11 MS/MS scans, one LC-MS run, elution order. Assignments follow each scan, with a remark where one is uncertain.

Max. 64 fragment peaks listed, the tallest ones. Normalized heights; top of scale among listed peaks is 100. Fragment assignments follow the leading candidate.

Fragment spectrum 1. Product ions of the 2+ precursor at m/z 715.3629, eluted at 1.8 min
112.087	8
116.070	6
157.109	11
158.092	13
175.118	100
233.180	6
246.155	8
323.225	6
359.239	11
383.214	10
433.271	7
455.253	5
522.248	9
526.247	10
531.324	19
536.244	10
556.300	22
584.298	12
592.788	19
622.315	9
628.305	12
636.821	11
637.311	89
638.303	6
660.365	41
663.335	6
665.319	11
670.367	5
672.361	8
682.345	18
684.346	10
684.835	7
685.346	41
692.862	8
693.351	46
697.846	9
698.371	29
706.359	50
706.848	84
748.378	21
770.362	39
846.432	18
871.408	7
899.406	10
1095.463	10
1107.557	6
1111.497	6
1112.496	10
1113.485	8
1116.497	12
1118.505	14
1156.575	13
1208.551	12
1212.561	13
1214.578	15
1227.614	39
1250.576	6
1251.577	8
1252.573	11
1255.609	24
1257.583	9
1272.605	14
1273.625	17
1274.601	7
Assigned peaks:
175.118  y1 +R
246.155  y2 +A
359.239  y3 +L
531.324  y5 +AT
660.365  y6 +E
846.432  y8 +AD
433.271  b1 +(tmtpro)-Q
584.298  b2 +E(na)
770.362  b4 +AD
899.406  b5 +E
1255.609  b9
157.109  y1-H2O
158.092  y1-NH3
638.303  b3-NH3
556.300  a2
871.408  a5
1227.614  a9
706.359  prec-H2O(2+)
706.848  prec-NH3(2+)
112.087  immonium R-NH3
Candidates:
* (tmtpro)-QEADEATLAR and a sodium ion in place of a proton (+21.982 Da), position not fixed by the fragments, probability 0.90
Taxon: Homo sapiens

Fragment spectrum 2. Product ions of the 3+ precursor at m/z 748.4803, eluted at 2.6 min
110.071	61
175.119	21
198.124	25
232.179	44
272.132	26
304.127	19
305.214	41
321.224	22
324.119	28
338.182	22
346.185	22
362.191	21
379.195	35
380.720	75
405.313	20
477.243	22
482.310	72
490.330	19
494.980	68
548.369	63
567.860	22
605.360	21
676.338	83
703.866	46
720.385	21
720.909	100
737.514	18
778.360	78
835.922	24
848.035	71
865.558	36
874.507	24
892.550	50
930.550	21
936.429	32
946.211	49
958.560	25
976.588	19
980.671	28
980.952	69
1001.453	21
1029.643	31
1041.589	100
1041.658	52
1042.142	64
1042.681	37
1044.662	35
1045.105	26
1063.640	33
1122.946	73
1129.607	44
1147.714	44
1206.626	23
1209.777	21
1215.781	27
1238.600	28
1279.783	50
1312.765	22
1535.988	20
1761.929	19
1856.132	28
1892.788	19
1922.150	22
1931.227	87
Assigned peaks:
548.369  y2 +PK(tmtpro)
980.671  y3 +K(tmtpro)
737.514  b1 +(tmtpro)-K(tmtpro)
482.310  b3(2+) +EP
848.035  b7(2+)
305.214  whole tag
Candidates:
* (tmtpro)-K(tmtpro)EPAVEK(tmtpro)PK(tmtpro) via the M+1 peak, probability 0.45

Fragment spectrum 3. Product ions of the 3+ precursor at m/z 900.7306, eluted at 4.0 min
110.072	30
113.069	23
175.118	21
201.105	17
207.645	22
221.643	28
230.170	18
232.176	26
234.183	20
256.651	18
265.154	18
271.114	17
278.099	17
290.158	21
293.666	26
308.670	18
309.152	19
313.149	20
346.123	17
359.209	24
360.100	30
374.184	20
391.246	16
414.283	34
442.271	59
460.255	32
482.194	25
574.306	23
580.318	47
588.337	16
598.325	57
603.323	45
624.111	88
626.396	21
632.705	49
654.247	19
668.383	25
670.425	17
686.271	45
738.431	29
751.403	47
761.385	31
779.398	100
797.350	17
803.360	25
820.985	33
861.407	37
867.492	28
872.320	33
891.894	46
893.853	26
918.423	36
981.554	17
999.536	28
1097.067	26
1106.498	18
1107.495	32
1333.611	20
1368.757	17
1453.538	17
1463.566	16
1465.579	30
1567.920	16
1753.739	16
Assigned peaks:
175.118  y1 +R
603.323  y5
861.407  y7 +EE
918.423  y8 +G
1106.498  y10 +GM
1465.579  y13 +DDE
442.271  b1 +(tmtpro)-H
221.643  b1(2+)
265.154  b2(2+) +S
308.670  b3(2+) +S
779.398  b4 +Y
797.350  b12(2+)
598.325  b3-H2O
761.385  b4-H2O
414.283  a1
588.337  a3
751.403  a4
346.123  int. TED
360.100  int. EDD
110.072  immonium H
1107.495  y10 13C
Candidates:
* (tmtpro)-HSSYPAGTEDDEGMGEEPSPFR via the M+1 peak, probability 0.90
Matched intensity: 39%; Taxon: Homo sapiens; Residues the ladder does not order: P5-E9, D10-E12, G13-M14, P18-F21

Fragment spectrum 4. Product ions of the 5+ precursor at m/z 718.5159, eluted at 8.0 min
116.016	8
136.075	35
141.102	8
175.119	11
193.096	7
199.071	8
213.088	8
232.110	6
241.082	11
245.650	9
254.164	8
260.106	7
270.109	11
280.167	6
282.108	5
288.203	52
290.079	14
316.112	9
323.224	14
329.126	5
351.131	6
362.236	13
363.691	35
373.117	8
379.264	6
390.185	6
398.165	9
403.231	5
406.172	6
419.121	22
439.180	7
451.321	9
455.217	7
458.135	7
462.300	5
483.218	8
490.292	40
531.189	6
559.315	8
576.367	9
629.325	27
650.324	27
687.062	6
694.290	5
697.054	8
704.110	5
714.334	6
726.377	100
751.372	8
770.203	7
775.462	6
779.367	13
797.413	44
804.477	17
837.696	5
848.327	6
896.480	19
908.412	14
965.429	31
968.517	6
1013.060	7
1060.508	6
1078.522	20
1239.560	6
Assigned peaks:
175.119  y1 +R
288.203  y2 +L
403.231  y3 +D
629.325  y5 +PE
726.377  y6 +P
363.691  y6(2+)
797.413  y7 +A
896.480  y8 +V
362.236  b1 +(tmtpro)-G
490.292  b2 +Q
650.324  b3 +C(cam)
779.367  b4 +E
908.412  b5 +E
965.429  b6 +G
1078.522  b7 +L
1060.508  b7-H2O
462.300  a2
751.372  a4
213.088  int. PD
232.110  int. C(cam)V-CO
260.106  int. C(cam)V
270.109  int. GPD
290.079  int. C(cam)E
316.112  int. EEG
373.117  int. PDC(cam)
398.165  int. QGPD
406.172  int. GYQG
419.121  int. C(cam)EE
439.180  int. PPED
531.189  int. PDC(cam)SA
136.075  immonium Y
Candidates:
* (tmtpro)-GQC(cam)EEGLC(cam)VC(cam)EEGYQGPDC(cam)SAVAPPEDLR via the M+2 peak, probability 0.99
Matched intensity: 71%; Taxon: Homo sapiens; Residues the ladder does not order: C8-A21, P25-E26

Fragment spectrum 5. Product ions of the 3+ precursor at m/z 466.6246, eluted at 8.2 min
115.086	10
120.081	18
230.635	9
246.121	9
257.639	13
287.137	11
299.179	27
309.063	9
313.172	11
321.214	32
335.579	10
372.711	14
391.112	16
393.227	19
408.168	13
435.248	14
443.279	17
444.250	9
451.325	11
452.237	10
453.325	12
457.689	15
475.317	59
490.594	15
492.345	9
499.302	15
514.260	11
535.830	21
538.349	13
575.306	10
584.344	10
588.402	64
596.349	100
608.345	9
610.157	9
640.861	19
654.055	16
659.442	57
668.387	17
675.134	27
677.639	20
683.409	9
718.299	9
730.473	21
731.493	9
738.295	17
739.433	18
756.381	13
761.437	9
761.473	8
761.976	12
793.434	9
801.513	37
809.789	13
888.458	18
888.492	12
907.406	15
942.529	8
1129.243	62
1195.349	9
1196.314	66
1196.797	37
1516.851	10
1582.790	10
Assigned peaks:
499.302  y5
596.349  y6 +P
475.317  b2 +(tmtpro)-GL
588.402  b3 +L
659.442  b4 +A
730.473  b5 +A
801.513  b6 +A
Candidates:
* (tmtpro)-GLLAAAPGLGPR via the M+1 peak, probability 0.99
Matched intensity: 28%; Taxon: Homo sapiens; Residues the ladder does not order: G1-L2, G8-R12

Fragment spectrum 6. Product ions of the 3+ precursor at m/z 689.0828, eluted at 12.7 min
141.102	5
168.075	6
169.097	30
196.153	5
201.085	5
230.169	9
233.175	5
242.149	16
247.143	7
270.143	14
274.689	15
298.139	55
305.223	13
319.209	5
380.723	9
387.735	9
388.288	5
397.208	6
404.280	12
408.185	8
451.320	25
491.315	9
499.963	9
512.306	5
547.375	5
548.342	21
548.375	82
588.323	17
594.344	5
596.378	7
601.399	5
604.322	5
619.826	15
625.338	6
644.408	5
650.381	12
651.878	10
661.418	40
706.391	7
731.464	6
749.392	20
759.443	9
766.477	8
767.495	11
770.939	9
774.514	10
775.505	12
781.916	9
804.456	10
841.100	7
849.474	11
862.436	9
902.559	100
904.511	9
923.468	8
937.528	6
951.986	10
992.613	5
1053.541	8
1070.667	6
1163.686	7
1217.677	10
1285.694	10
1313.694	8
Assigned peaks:
451.320  y1 +K(tmtpro)
548.375  y2 +P
274.689  y2(2+)
766.477  y4 +FA
404.280  b1 +(tmtpro)-V
491.315  b2 +S
548.342  b3 +G
661.418  b4 +L
774.514  b5 +I
902.559  b6 +Q
1070.667  b8 +PA
601.399  y3-H2O
298.139  int. PAE
397.208  int. PAEV
Candidates:
* (tmtpro)-VSGLIQPAEVFAPK(tmtpro) via the M+1 peak, probability 0.99
Matched intensity: 47%; Taxon: Homo sapiens; Residues the ladder does not order: P7-A8, E9-V10, F11-A12

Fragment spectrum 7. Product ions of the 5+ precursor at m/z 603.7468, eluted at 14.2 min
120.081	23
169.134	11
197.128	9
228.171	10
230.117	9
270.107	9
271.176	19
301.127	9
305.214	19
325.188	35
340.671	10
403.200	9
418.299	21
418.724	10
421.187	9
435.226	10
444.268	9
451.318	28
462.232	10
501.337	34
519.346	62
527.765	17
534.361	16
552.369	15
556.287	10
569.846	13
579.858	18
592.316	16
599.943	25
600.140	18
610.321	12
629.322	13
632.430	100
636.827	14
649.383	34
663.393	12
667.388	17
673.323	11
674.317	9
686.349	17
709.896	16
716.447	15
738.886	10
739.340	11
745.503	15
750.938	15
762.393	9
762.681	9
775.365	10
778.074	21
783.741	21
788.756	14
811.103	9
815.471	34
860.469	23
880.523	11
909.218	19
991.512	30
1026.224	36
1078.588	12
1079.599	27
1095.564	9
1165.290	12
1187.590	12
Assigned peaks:
451.318  y1 +K(tmtpro)
552.369  y2 +T
667.388  y3 +D
418.299  b1 +(tmtpro)-I
519.346  b2 +T
632.430  b3 +I
534.361  y2-H2O
649.383  y3-H2O
1079.599  y7-H2O
501.337  b2-H2O
599.943  prec-H2O(5+)
600.140  prec-NH3(5+)
325.188  int. PVQ
120.081  immonium F
305.214  whole tag
Candidates:
* (tmtpro)-ITIPVQTFSN(deam)LQIRETSLDTK(tmtpro) via the M+1 peak, probability 0.45
* (tmtpro)-ITIPVQ(deam)TFSNLQIRETSLDTK(tmtpro) via the M+1 peak, probability 0.15
* (tmtpro)-ITIPVQTFSNLQ(deam)IRETSLDTK(tmtpro) via the M+1 peak, probability 0.10

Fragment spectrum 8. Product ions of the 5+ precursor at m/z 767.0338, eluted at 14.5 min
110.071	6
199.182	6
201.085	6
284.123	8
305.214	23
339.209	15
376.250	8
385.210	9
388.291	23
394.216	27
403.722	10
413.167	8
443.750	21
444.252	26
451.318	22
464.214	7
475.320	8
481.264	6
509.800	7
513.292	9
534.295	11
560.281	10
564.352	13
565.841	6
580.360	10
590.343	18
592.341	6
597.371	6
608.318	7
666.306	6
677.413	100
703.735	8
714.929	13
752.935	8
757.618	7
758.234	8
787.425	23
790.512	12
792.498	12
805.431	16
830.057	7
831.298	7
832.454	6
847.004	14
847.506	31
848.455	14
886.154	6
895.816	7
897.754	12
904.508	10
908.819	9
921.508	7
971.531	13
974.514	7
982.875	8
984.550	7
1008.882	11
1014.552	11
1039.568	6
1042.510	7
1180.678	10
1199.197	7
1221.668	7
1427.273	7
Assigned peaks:
451.318  y1 +K(tmtpro)
580.360  y2 +E
677.413  y3 +P
339.209  y3(2+)
1180.678  y7
376.250  b1 +(tmtpro)-A
475.320  b2 +V
590.343  b3 +D
805.431  b5 +QS
904.508  b6 +V
847.506  b10(2+)
787.425  b5-H2O
284.123  int. PDA
413.167  int. PDAE
464.214  int. SVYN
790.512  int. LLMK(tmtpro)
305.214  whole tag
Candidates:
* (tmtpro)-AVDQSVLLMK(tmtpro)PDAELSASSVYNLLPEK(tmtpro) via the M+1 peak, probability 0.90
Matched intensity: 42%; Taxon: Homo sapiens; Residues the ladder does not order: Q4-S5, L7-K10, P11-V20, Y21-L24

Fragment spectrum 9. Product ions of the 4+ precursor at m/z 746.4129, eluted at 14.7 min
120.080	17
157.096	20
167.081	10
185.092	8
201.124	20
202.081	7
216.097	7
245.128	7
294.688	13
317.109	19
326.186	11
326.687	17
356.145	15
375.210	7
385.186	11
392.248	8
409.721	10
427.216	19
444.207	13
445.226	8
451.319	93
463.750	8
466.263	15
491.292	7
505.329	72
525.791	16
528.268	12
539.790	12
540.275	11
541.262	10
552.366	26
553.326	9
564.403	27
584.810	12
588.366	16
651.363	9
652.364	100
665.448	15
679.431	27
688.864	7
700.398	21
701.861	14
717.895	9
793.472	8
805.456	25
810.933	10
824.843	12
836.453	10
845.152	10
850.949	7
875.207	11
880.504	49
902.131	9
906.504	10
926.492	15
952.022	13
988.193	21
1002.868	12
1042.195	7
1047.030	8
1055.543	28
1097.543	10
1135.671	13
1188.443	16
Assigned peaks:
451.319  y1 +K(tmtpro)
564.403  y2 +L
679.431  y3 +D
793.472  y4 +N
880.504  y5 +S
1135.671  y8 +AAI
392.248  b1 +(tmtpro)-S
505.329  b2 +L
652.364  b3 +M(ox)
836.453  b5 +PS
588.366  b3-CH4SO
317.109  int. SND
427.216  int. PSLE
444.207  int. SLEN
541.262  int. PSLEN
Candidates:
* (tmtpro)-SLM(ox)PSLENLDLSQVAAISNDLK(tmtpro), probability 0.90
Matched intensity: 44%; Taxon: Homo sapiens; Residues the ladder does not order: P4-S5, L6-V14, A15-I17

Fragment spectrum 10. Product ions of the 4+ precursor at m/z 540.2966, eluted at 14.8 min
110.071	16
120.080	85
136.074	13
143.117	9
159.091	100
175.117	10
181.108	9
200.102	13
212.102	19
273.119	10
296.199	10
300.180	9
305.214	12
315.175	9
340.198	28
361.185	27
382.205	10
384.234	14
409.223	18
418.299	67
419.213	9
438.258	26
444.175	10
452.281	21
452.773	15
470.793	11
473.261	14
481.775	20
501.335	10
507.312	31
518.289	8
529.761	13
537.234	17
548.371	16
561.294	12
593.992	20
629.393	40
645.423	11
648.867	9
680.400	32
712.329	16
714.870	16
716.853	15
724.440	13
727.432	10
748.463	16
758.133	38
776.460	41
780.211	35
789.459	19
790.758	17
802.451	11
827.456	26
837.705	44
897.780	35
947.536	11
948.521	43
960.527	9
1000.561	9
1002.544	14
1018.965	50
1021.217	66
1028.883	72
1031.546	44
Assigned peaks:
175.117  y1 +R
361.185  y3 +AD
561.294  y5 +SI
802.451  y7 +QL
452.281  b1 +(tmtpro)-F
680.400  b3 +VE
827.456  b4 +F
1031.546  b6 +FG
273.119  y2-NH3
120.080  immonium F
305.214  whole tag
Candidates:
* (tmtpro)-FVEFFGPGVAQLSIADR via the M+1 peak, probability 0.99
Matched intensity: 19%; Taxon: Homo sapiens; Residues the ladder does not order: V2-E3, F5-G6, P7-A10, Q11-L12, S13-I14, A15-D16

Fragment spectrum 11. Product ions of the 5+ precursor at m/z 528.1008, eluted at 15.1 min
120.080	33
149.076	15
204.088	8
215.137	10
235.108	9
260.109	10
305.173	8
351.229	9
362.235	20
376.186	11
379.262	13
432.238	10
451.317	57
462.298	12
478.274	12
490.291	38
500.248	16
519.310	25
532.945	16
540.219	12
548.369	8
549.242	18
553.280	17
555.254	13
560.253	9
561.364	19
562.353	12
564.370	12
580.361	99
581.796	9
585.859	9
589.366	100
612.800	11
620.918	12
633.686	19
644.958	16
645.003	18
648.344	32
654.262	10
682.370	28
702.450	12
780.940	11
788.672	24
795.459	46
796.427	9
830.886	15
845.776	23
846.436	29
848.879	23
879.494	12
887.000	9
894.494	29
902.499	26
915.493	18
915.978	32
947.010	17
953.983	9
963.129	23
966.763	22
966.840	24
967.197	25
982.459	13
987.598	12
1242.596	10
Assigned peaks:
451.317  y1 +K(tmtpro)
580.361  y2 +E
585.859  y7(2+)
362.235  b1 +(tmtpro)-G
490.291  b2 +Q
589.366  b3 +V
702.450  b4 +L
915.493  b13(2+)
562.353  y2-H2O
462.298  a2
561.364  a3
376.186  int. LFD
478.274  int. HLNL
540.219  int. C(cam)EHL
120.080  immonium F
Candidates:
* (tmtpro)-GQVLFDLVC(cam)EHLNLLEK(tmtpro) via the M+1 peak, probability 0.99
Matched intensity: 36%; Taxon: Homo sapiens; Residues the ladder does not order: F5-E10, H11-N13

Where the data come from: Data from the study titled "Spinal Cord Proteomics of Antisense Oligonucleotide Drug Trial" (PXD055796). Sample: Homo sapiens. Recorded for this sample: run type: fraction series; material: spinal cord tissue; extract: high-pH reversed-phase peptide fraction; fraction: 23. The protein sample was treated with trypsin for digestion. Spectra were acquired by HCD fragmentation; the instrument was Orbitrap Astral.